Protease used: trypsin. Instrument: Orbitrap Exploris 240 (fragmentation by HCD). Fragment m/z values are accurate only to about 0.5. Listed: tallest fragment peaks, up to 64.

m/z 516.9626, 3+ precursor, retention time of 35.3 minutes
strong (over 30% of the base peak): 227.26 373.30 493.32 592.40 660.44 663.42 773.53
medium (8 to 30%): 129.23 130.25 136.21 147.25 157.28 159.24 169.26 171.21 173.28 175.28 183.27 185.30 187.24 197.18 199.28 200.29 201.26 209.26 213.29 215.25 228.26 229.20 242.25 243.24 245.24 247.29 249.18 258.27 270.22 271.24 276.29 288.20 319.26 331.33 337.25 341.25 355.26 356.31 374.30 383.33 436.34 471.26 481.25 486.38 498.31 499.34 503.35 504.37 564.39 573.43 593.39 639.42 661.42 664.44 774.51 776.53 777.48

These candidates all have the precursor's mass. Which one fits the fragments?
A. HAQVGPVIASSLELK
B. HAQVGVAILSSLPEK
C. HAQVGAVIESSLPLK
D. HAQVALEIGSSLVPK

The answer is B. Ion types: b and y; matched: 10 for A, 18 for B, 12 for C and 7 for D.

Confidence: confident
Matched peaks:
373.30 → y3
663.42 → b7
660.44 → y6
592.40 → b6
493.32 → b5
773.53 → y7
147.25 → y1
664.44 → b7 13C
776.53 → b8
337.25 → b3
374.30 → y3 13C
129.23 → y1-H2O
593.39 → b6 13C
209.26 → b2
355.26 → y3-H2O
436.34 → b4
661.42 → y6 13C
486.38 → y4
774.51 → y7 13C
247.29 → b5^2
573.43 → y5
276.29 → y2
319.26 → b3-H2O
777.48 → b8 13C
258.27 → y2-H2O
169.26 → b3^2